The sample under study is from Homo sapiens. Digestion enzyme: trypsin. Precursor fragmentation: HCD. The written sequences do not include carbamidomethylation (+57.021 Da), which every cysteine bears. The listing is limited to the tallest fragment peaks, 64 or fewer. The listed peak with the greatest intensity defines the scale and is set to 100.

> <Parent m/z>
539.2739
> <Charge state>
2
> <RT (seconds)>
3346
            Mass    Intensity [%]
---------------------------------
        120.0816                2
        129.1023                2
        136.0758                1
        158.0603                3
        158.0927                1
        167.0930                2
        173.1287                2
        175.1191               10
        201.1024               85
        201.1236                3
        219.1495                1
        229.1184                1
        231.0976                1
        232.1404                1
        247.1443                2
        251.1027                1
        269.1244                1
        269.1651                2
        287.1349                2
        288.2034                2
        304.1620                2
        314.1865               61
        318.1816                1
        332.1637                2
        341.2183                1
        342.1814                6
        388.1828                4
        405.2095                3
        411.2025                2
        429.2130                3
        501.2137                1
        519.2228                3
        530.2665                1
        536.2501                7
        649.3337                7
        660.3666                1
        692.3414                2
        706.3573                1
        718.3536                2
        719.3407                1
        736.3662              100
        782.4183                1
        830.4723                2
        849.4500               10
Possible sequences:
1. [Acetyl]-WISIMTER (confidence 0.99)
Formula: C48H76N12O14S | Calculated monoisotopic mass: 1076.5325 Da | Mass error: +0.7 ppm | Order not fixed by the main ion series: none
Assigned peaks: 158.0927 = y1-NH3; 173.1287 = internal-IS-CO; 175.1191 = y1; 201.1024 = a1; 201.1236 = internal-IS; 231.0976 = internal-TE; 287.1349 = y2-NH3; 304.1620 = y2; 314.1865 = a2; 332.1637 = internal-SIM; 342.1814 = b2; 388.1828 = y3-NH3; 405.2095 = y3; 411.2025 = b3-H2O; 429.2130 = b3; 519.2228 = y4-NH3; 530.2665 = precursor-H2O(2+); 536.2501 = y4; 649.3337 = y5; 718.3536 = y6-H2O; 719.3407 = y6-NH3; 736.3662 = y6; 849.4500 = y7